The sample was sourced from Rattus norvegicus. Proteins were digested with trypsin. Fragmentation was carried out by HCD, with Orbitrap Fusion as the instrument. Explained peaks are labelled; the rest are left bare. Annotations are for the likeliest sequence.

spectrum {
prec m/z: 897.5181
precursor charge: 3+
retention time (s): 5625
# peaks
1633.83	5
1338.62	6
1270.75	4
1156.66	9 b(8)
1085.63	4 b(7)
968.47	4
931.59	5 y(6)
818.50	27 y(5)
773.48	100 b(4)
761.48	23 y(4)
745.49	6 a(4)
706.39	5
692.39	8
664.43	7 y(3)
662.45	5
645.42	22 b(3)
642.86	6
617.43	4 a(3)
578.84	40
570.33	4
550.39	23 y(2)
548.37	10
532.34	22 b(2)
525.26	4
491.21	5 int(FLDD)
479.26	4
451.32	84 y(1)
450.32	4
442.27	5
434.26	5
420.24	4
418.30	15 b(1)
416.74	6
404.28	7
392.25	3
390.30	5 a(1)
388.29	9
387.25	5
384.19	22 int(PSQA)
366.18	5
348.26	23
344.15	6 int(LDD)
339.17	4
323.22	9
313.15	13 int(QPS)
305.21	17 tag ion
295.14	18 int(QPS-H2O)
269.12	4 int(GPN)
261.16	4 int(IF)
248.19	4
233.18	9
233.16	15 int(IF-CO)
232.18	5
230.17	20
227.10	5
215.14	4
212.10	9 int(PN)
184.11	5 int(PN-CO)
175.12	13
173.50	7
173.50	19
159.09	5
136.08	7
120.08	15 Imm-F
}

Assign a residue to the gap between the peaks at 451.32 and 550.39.
The gap amounts to 99.07; the matching residue is valine (V) at residue mass 99.07.

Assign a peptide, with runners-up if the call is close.
[TMTpro]-LNLQPSQAIFLDDLGPNVK[TMTpro] (confidence 0.99)